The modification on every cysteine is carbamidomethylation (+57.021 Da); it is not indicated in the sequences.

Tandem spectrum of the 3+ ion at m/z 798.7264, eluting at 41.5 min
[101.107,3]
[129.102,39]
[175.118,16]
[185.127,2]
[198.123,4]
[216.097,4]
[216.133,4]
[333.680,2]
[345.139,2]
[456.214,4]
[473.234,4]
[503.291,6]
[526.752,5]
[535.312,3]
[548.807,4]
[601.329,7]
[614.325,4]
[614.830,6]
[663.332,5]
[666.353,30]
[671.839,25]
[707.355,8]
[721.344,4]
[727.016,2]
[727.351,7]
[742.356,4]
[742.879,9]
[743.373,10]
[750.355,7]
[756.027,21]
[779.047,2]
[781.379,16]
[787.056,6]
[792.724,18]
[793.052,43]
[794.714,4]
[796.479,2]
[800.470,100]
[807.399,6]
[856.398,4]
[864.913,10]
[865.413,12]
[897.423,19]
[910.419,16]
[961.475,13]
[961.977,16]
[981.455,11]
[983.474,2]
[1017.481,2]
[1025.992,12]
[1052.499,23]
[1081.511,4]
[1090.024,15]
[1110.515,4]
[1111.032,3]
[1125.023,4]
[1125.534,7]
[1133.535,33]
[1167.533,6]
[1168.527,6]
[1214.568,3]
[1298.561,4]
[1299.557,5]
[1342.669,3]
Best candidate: KSQEKPREIMDAAEDYAKER 99%
Mods: none | Elemental formula: C100H164N30O36S | Mass error: -3.0 ppm | Cleavages seen: 14 of 19 | Protein: Aspartate--tRNA ligase, cytoplasmic (DARS1, P14868) | Location: 9-28 | Taxon: Homo sapiens | Stretches of unproven order: P6-I9, A17-E19
Labelled peaks: {"y_1 +R": 175.118, "y_4 +AKE": 503.291, "y_5 +Y": 666.353, "y_5++": 333.680, "y_6 +D": 781.379, "y_7 +E": 910.419, "y_8 +A": 981.455, "y_9 +A": 1052.499, "y_9++": 526.752, "y_10 +D": 1167.533, "y_11 +M": 1298.561, "y_15++": 897.423, "y_16++ +K": 961.475, "y_17++ +E": 1025.992, "y_18++ +Q": 1090.024, "y_18+++": 727.016, "y_19++ +S": 1133.535, "y_19+++": 756.027, "b_2 +KS": 216.133, "b_4 +QE": 473.234, "b_5 +K": 601.329, "b_9++": 548.807, "b_10++ +M": 614.325, "b_11 +D": 1342.669, "b_11++": 671.839, "b_12++ +A": 707.355, "b_13++ +A": 742.879, "b_14++ +E": 807.399, "b_15++ +D": 864.913, "b_19++": 1110.515, "y_17-NH3++": 1017.481, "y_18-NH3++": 1081.511, "y_19-NH3++": 1125.023, "b_2-H2O": 198.123, "b_11-NH3++": 663.332, "b_15-NH3++": 856.398, "a_1": 101.107, "precursor-H2O+++": 792.724, "precursor-NH3+++": 793.052, "int SQ": 216.097, "int SQE": 345.139, "int PREIMD": 742.356, "b_10++ iso1": 614.830, "b_15++ iso1": 865.413, "y_16++ iso1": 961.977, "y_19-NH3++ iso1": 1125.534, "y_10 iso1": 1168.527, "y_11 iso1": 1299.557}

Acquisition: Biological source: Homo sapiens. Experimental condition: extract: whole proteome; method: triplex SILAC (light/medium/heavy), basic reversed-phase fractionation, Q Exactive; silac mix: light lenalidomide 1 uM, medium lenalidomide 10 uM, heavy DMSO; fraction: 17. Protein digestion was performed with trypsin. Acquired with HCD fragmentation.